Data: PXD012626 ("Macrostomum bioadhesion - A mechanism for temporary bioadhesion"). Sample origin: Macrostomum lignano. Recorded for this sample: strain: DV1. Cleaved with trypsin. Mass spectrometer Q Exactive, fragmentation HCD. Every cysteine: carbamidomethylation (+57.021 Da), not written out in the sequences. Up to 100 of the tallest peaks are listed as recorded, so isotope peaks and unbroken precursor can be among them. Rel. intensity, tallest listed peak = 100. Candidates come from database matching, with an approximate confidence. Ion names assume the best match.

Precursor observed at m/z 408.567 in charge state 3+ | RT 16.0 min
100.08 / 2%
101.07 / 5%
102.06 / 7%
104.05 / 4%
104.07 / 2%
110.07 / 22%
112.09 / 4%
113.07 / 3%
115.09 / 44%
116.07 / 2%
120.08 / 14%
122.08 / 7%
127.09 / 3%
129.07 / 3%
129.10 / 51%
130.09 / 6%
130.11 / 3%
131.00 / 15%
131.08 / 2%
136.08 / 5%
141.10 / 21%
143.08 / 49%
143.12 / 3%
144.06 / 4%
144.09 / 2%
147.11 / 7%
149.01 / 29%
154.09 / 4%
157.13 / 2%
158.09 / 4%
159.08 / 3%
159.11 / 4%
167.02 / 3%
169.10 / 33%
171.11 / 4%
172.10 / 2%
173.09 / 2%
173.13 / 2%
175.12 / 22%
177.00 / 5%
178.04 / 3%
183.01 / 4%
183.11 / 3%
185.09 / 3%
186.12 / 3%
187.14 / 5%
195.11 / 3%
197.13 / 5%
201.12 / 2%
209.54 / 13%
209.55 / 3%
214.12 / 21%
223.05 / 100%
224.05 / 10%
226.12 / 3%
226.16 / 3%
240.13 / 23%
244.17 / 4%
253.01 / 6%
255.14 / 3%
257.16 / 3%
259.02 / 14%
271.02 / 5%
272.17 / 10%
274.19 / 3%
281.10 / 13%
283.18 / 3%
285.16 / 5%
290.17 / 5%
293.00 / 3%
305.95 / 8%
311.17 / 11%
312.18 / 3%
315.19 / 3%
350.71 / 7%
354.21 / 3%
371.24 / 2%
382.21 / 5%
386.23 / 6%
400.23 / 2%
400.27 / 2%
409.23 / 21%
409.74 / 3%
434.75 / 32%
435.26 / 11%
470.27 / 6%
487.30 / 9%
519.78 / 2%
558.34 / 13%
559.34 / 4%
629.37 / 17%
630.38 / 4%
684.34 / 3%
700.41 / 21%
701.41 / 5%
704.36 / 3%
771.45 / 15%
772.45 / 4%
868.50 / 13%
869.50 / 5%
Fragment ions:
143.08,b2
115.09,a2
434.75,y9++
240.13,AAP internal
175.12,y1
214.12,b3
700.41,y7
629.37,y6
771.45,y8
558.34,y5
868.50,y9
435.26,y9++ M+1
311.17,AAAP internal
272.17,y2
487.30,y4
350.71,y7++
470.27,y10++
386.23,y8++
382.21,PAAAA internal
701.41,y7 M+1
285.16,b4
869.50,y9 M+1
158.09,y1-NH3
630.38,y6 M+1
112.09,immonium R-NH3
559.34,y5 M+1
772.45,y8 M+1
257.16,a4
186.12,a3
255.14,y2-NH3
315.19,y6++
312.18,AAAP internal M+1
144.09,b2 M+1
400.27,y3
Match: AAAAAPAAAASKPR [0.99]
Calculated mass: 1222.6782 Da | Backbone bonds with an ion: 12 of 13 | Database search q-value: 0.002 | Peptide ends: one end was not made by the enzyme | Stretches of unproven order: none